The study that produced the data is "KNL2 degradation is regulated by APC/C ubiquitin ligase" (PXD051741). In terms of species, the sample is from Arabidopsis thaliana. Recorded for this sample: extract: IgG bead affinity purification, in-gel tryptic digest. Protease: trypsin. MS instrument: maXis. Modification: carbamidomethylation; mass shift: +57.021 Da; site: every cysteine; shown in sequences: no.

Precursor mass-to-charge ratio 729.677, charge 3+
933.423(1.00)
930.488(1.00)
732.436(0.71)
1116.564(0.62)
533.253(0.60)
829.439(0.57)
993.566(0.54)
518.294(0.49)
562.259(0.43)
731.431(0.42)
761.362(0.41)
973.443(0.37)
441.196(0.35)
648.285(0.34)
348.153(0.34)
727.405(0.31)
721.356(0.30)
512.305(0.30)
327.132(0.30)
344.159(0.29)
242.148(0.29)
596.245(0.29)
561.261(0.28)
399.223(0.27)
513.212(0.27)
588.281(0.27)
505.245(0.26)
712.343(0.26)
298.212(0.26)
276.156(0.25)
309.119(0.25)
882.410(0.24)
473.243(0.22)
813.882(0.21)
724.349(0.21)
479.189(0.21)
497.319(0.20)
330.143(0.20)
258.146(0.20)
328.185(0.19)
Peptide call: QILQEYHDNIGDLDGAEEK, probability 0.90
Modifications: none | Monoisotopic mass: 2186.0128 Da | Explained intensity: 30% | Cleavages seen: 6 of 18 | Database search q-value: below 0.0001 | Measured neutral mass: 2186.009 Da | Residues whose order the peaks leave open: Q1-I2, L3-I10, G11-D12, G15-E17, E18-K19
Marked peaks:
242.148 → b2
258.146 → y2-H2O
276.156 → y2
399.223 → internal-IGDL
505.245 → b8-H2O 2+
533.253 → y5
562.259 → b9-H2O 2+
648.285 → y6
761.362 → y7
933.423 → y9
973.443 → y17 2+
Likely interfering peptide: QSQWTVPDTELR, charge 2, m/z 730.36; its peaks: b3 344.159, y4 518.294, y7 829.439, y8 930.488, y9 1116.564